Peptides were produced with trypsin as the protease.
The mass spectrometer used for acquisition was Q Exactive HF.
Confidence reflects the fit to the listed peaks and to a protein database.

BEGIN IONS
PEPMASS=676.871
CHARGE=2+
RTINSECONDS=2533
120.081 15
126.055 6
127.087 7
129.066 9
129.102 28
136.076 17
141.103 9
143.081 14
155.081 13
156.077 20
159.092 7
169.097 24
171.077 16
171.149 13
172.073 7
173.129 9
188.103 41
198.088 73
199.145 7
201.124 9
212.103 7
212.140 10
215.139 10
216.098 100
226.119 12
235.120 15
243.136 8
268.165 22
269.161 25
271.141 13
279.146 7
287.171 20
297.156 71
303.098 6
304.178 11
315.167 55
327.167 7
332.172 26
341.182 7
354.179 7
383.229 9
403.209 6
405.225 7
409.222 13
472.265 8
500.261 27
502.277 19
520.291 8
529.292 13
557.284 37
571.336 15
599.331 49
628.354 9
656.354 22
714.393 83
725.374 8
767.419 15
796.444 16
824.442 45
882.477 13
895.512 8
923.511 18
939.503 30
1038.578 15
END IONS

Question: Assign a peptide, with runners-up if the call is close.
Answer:
1) NTVVGPAPPHPAVP [99%]

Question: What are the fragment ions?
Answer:
216.098 → b2
714.393 → y7
198.088 → b2-H2O
297.156 → b3-H2O
315.167 → b3
599.331 → internal PPHPAV
188.103 → a2
939.503 → y10
500.261 → internal PAPPH
332.172 → internal PPH
169.097 → internal PA
268.165 → y3-H2O
287.171 → a3
502.277 → internal PHPAV
1038.578 → y11
235.120 → internal PH
155.081 → internal GP
171.149 → internal VV-CO
882.477 → y9
226.119 → internal GPA
215.139 → y2
201.124 → internal TV
383.229 → y4
173.129 → internal TV-CO
141.103 → internal PA-CO
520.291 → y5
405.225 → internal HPAV
199.145 → internal VV
127.087 → internal GP-CO
403.209 → internal APPH

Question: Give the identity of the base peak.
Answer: The peak at m/z 216.098 belongs to b2, i.e. the first 2 residues (NT), charge 1+.

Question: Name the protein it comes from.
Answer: Cell surface glycoprotein 1 (ALT_5444, A0AAN4TBB7, Aspergillus lentulus), residues 72 to 85 (shared; other genes: 2).

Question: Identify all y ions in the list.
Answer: y2, y4, y5, y7, y9, y10 and y11.